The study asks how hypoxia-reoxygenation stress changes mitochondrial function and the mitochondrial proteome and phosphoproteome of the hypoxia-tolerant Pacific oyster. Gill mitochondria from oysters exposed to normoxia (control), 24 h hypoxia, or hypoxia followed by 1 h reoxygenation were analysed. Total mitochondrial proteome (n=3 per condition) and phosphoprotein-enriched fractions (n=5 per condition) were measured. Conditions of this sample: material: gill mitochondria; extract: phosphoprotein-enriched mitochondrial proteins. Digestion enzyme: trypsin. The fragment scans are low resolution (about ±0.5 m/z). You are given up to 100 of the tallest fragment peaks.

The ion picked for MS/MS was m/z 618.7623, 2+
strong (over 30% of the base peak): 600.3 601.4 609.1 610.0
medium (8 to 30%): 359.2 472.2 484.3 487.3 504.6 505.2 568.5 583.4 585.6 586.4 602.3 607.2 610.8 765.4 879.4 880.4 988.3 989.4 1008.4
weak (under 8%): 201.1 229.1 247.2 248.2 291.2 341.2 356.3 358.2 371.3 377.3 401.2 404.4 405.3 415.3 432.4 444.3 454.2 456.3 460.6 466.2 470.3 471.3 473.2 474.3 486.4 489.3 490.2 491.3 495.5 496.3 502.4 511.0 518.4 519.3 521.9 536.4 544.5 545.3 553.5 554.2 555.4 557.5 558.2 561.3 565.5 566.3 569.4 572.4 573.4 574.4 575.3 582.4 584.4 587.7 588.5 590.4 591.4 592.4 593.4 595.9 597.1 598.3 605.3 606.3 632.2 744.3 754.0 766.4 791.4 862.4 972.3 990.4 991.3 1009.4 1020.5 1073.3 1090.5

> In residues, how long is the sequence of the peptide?
A total of 10 residues.

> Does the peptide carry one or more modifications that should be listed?
Yes; carbamidomethylation on C5.

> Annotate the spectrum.
610.0 (prec-H2O(2+)), 879.4 (y7), 504.6 (y8(2+)), 472.2 (b4), 359.2 (y3-H2O), 765.4 (y6), 989.4 (b8), 1008.4 (y8), 880.4 (y7 isotope), 454.2 (b4-H2O), 201.1 (a2), 605.3 (y5), 358.2 (b3), 229.1 (b2), 491.3 (y4), 444.3 (a4), 248.2 (y2), 474.3 (y4-NH3), 632.2 (b5), 766.4 (y6 isotope), 1009.4 (y8 isotope), 1090.5 (b9), 377.3 (y3), 972.3 (b8-NH3)

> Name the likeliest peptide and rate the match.
DLENC[Carbamidomethyl]NNETK
Confidence in the match: near certain
Also possible: none

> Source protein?
Dynactin subunit 1 (A0A8W8INB7), residues 797 to 806.